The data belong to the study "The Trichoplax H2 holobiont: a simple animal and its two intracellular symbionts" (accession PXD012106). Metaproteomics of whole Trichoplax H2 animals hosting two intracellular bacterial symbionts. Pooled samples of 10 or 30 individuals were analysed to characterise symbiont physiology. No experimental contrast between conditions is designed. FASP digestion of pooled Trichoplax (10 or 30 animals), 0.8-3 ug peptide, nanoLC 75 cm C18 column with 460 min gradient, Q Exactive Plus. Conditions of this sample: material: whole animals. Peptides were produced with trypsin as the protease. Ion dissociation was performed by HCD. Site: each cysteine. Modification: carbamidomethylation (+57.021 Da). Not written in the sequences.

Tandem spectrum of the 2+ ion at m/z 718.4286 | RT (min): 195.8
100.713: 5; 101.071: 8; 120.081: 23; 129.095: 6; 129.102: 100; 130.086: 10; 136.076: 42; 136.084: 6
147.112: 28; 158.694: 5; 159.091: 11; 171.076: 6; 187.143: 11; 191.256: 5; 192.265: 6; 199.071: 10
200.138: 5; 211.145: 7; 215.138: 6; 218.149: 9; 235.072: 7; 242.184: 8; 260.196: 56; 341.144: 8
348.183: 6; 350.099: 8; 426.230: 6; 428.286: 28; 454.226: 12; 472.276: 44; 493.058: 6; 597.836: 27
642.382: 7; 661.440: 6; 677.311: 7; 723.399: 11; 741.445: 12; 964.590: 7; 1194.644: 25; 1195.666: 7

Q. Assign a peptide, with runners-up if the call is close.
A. KLPENIVAVPDIK [99%]

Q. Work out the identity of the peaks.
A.
147.112 y1
260.196 y2
472.276 y4
642.382 y6
741.445 y7
597.836 y11(2+)
242.184 b2
964.590 b9
129.102 y1-H2O
130.086 y1-NH3
341.144 internal PEN
454.226 internal LPEN

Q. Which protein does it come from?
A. Glycerol-3-phosphate dehydrogenase [NAD(+)] (TRIADDRAFT_38307, B3S8R2, Trichoplax adhaerens), residues 69 to 81.

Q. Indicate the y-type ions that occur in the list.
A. y1, y2, y4, y6, y7 and y11.

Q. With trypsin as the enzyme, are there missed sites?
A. Yes: after K1 (1 in all).

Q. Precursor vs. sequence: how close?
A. Calculated m/z: 718.4296; error: -1.4 ppm.